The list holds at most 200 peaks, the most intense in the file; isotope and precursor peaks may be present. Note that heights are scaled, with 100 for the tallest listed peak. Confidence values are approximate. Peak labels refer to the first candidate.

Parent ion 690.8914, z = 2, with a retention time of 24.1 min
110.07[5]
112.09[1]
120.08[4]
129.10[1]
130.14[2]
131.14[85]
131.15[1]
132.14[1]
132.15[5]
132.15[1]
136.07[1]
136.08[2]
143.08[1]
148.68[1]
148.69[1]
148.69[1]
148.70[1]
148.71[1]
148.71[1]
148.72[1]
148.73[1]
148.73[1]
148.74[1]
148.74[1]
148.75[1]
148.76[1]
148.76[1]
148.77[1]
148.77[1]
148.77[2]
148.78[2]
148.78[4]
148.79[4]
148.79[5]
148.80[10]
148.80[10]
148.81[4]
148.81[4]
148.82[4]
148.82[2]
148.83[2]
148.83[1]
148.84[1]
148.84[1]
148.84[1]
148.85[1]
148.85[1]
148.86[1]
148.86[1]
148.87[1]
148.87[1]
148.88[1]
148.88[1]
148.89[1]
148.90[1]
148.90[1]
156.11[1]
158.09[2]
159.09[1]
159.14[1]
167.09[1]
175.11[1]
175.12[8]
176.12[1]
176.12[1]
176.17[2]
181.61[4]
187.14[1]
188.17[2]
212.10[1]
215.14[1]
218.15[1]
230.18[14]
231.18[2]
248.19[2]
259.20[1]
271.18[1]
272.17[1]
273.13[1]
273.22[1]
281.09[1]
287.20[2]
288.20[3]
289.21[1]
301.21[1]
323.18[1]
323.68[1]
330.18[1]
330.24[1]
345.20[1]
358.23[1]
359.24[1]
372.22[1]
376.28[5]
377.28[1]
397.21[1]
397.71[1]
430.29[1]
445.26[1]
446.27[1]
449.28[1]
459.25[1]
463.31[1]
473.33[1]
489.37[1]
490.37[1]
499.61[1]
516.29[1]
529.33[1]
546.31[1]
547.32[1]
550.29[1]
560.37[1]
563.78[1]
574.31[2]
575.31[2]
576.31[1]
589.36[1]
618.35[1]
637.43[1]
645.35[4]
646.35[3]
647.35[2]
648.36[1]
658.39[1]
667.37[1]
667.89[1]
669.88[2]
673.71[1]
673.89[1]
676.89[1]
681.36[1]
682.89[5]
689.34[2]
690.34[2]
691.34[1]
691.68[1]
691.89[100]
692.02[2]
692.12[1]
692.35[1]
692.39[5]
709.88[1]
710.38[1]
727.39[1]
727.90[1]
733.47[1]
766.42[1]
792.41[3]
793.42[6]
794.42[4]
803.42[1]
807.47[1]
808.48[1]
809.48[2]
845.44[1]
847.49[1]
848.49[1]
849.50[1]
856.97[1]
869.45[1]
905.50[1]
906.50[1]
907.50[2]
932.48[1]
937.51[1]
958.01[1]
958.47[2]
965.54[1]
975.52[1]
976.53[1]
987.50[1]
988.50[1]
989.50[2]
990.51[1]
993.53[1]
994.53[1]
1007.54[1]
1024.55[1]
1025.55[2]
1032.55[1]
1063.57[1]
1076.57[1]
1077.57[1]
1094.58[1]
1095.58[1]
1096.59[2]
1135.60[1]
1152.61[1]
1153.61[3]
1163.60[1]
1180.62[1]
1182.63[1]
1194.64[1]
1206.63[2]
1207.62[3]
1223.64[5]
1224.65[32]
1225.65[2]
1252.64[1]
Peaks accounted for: 175.12 is y1 +R | 288.20 is y2 +L | 589.36 is y5 +IST | 807.47 is y7 +AF | 1094.58 is y10 +ASE | 287.20 is b1 +[TMT6plex]-G | 358.23 is b2 +A | 445.26 is b3 +S | 574.31 is b4 +E | 645.35 is b5 +A | 792.41 is b6 +F | 905.50 is b7 +I | 158.09 is y1-NH3 | 271.18 is y2-NH3 | 372.22 is y3-NH3 | 459.25 is y4-NH3 | 1076.57 is y10-H2O | 1077.57 is y10-NH3 | 259.20 is a1 | 330.24 is a2 | 546.31 is a4 | 112.09 is immonium R-NH3 | 120.08 is immonium F | 130.14 is reporter ion | 131.14 is reporter ion | 131.15 is reporter ion | 132.15 is reporter ion 13C | 176.12 is y1 13C | 289.21 is y2 13C | 359.24 is b2 13C
Assignment: [TMT6plex]-GASEAFISTLR, 90%
Modified residues: a TMT 6/10/11-plex tag on the N-terminus
Formula: C58[13C]4H102N15[15N]O19
Theoretical neutral mass: 1379.7612 Da
Precursor mass error: +5.1 ppm
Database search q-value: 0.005
Precursor neutral mass: 1379.768 Da
Order not shown by the fragments: S8-T9

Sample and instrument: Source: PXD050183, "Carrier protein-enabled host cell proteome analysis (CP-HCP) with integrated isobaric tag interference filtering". The material is from Escherichia coli. Sample details: strain: DH5-alpha; material: cell lysate digest; medium: LB broth. Proteins were proteolysed with trypsin. Recorded with HCD fragmentation (instrument: Orbitrap Fusion).